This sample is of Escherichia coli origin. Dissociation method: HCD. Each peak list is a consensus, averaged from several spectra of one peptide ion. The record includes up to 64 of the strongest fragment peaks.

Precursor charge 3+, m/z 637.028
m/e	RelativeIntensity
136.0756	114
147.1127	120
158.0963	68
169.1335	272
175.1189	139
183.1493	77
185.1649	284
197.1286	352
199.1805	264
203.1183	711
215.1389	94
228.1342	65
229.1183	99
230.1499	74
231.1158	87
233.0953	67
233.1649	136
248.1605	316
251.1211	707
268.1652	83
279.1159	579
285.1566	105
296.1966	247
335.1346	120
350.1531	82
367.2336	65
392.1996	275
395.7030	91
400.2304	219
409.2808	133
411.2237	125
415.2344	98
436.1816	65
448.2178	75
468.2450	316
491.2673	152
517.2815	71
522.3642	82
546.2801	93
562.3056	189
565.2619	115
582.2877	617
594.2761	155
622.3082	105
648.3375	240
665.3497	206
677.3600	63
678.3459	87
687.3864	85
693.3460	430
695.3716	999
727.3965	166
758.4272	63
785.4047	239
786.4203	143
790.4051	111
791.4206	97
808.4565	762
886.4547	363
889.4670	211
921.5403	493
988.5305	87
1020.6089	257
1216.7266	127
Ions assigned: y1 +K (147.1127) | y2 +T (248.1605) | y3 +Y (411.2237) | y4 +G (468.2450) | y5 +N (582.2877) | y6 +I (695.3716) | y7 +L (808.4565) | y8 +L (921.5403) | y9 +V (1020.6089) | y11 +PV (1216.7266) | b2 +FM (279.1159) | b3 +L (392.1996) | b4 +V (491.2673) | b5 +M (622.3082) | b6 +A (693.3460) | b7 +P (790.4051) | b8 +V (889.4670) | b9 +V (988.5305) | y2-H2O (230.1499) | y5-NH3 (565.2619) | y6-H2O (677.3600) | y6-NH3 (678.3459) | a2 (251.1211) | a6 (665.3497) | internal PV-CO (169.1335) | internal PV (197.1286) | internal VM-CO (203.1183) | internal IN (228.1342) | internal VM (231.1158) | internal APV (268.1652) | internal ING (285.1566) | internal PVV (296.1966) | internal NGY (335.1346) | internal APVV (367.2336) | internal PVVL (409.2808) | internal LVMA (415.2344) | internal NGYT (436.1816) | internal INGY (448.2178) | internal PVVLL (522.3642) | Y immonium (136.0756) | b7 M+1 (791.4206)
Shortlist: {"FMLVMAPVVLLINGYTK": "high"}
Matched intensity: 75% | Bond coverage: 15 of 16 | Source protein: Magnesium-transporting ATPase, P-type 1 (mgtA, P0ABB8) | Taxon: Escherichia coli